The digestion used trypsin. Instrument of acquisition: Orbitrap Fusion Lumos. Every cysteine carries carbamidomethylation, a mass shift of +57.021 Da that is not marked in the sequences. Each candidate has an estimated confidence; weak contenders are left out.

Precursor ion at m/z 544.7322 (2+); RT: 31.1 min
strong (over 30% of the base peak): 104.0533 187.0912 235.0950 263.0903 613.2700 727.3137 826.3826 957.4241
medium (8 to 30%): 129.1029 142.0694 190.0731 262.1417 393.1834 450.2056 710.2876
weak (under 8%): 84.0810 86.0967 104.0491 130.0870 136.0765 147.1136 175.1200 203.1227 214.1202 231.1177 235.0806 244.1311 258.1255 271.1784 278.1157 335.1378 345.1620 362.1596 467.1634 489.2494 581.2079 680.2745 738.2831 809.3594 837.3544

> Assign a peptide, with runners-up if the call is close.
1. MMVNYGMDK (0.99)

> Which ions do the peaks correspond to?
{"y1 +K": 147.1136, "y2 +D": 262.1417, "y3 +M": 393.1834, "y4 +G": 450.2056, "y5 +Y": 613.2700, "y6 +N": 727.3137, "y7 +V": 826.3826, "y8 +M": 957.4241, "b2 +MM": 263.0903, "b3 +V": 362.1596, "y1-H2O": 129.1029, "y1-NH3": 130.0870, "y2-H2O": 244.1311, "y6-NH3": 710.2876, "y7-NH3": 809.3594, "a2": 235.0950, "int MV-CO": 203.1227, "int VN": 214.1202, "int MV": 231.1177, "int NY": 278.1157, "int NYG": 335.1378, "int MVN": 345.1620, "int YGMD": 467.1634, "imm. K-NH3": 84.0810, "imm. M": 104.0533, "imm. Y": 136.0765}

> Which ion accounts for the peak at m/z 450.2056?
m/z 450.2056 corresponds to y4, i.e. the last 4 residues (GMDK), charge 1+.

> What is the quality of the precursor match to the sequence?
A theoretical m/z of 544.7323 puts the error at -0.2 ppm.